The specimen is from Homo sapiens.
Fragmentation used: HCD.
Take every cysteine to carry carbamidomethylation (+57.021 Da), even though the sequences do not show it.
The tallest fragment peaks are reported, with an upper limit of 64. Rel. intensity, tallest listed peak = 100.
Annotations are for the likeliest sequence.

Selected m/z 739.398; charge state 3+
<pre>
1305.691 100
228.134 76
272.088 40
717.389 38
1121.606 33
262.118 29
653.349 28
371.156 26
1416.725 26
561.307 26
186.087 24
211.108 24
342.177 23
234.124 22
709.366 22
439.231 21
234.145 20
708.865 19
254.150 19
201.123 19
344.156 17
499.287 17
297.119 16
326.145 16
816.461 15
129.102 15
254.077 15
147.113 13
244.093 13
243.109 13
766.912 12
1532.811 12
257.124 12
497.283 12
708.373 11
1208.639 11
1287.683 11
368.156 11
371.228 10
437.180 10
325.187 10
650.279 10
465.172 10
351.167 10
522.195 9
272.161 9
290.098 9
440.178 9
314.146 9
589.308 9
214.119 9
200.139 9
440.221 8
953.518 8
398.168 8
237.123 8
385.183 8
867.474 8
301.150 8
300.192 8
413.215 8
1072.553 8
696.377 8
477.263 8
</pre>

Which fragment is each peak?
129.102 y1-18, 147.113 y1, 186.087 int NA, 200.139 a2, 201.123 int SI, 211.108 b2-17, 228.134 b2, 234.145 y2, 243.109 int QN, 254.150 int ASI-18, 257.124 int QQ, 272.161 int ASI, 300.192 int SIV, 314.146 int QNA, 325.187 int VQP, 342.177 b3, 344.156 int NAAS, 371.228 int ASIV, 385.183 int QNAA, 413.215 b4, 477.263 y9^2+, 561.307 y11^2+, 589.308 int PSPAHV, 653.349 y13^2+, 708.373 y14-18^2+, 708.865 y14-17^2+, 709.366 y14-17^2+ M+1, 717.389 y7, 766.912 y15^2+, 816.461 y8, 953.518 y9, 1121.606 y11, 1208.639 y12, 1287.683 y13-18, 1305.691 y13, 1416.725 y14-17, 1532.811 y15

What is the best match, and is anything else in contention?
VQNAASIVQPSPAHVGQQGLSK
P(correct): 0.99
Alternative assignments: none

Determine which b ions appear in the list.
b2, b3 and b4.